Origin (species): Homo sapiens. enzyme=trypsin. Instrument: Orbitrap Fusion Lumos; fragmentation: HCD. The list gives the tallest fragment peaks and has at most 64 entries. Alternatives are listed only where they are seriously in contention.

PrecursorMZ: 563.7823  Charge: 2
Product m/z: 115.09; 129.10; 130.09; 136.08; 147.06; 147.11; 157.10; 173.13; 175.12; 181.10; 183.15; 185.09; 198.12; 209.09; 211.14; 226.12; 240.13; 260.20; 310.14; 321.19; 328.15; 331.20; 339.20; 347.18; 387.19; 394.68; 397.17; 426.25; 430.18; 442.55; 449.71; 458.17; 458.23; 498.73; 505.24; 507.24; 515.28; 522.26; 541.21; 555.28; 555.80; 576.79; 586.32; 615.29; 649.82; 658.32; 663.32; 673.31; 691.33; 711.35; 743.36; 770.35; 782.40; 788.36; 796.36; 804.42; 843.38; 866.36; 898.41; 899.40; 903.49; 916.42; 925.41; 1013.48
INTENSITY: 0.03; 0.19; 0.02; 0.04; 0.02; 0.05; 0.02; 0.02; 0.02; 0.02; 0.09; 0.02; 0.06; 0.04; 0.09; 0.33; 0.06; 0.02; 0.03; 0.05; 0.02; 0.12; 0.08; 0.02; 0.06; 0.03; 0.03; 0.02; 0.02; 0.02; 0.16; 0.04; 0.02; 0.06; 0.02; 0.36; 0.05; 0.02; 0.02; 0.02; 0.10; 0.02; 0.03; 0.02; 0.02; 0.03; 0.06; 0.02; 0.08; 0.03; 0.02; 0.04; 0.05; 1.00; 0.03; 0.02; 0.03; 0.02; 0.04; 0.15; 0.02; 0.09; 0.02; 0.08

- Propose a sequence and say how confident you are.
  - LPQPEGC(pam)PSK, probability 90%

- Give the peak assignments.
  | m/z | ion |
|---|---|
| 129.10 | y(1)-H2O |
| 130.09 | y(1)-NH3 |
| 147.11 | y(1) |
| 157.10 | internal PS-CO |
| 183.15 | a(2) |
| 185.09 | internal PS |
| 198.12 | internal PQ-CO |
| 211.14 | b(2) |
| 226.12 | internal PQ |
| 321.19 | b(3)-H2O |
| 331.20 | y(3) |
| 339.20 | b(3) |
| 394.68 | y(7)(2+) |
| 449.71 | y(8)-H2O(2+) |
| 458.17 | internal PEGC(pam) |
| 498.73 | y(9)-NH3(2+) |
| 505.24 | y(4) |
| 507.24 | y(9)(2+) |
| 770.35 | y(7)-H2O |
| 788.36 | y(7) |
| 796.36 | b(7) |
| 898.41 | y(8)-H2O |
| 899.40 | y(8)-NH3 |
| 916.42 | y(8) |
| 1013.48 | y(9) |

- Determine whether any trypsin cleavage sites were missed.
  None.

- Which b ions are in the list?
  b2, b3 and b7.

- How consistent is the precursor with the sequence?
  Theoretical m/z 563.7817; mass error +1.1 ppm.

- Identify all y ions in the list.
  y1, y3, y4, y7, y8 and y9.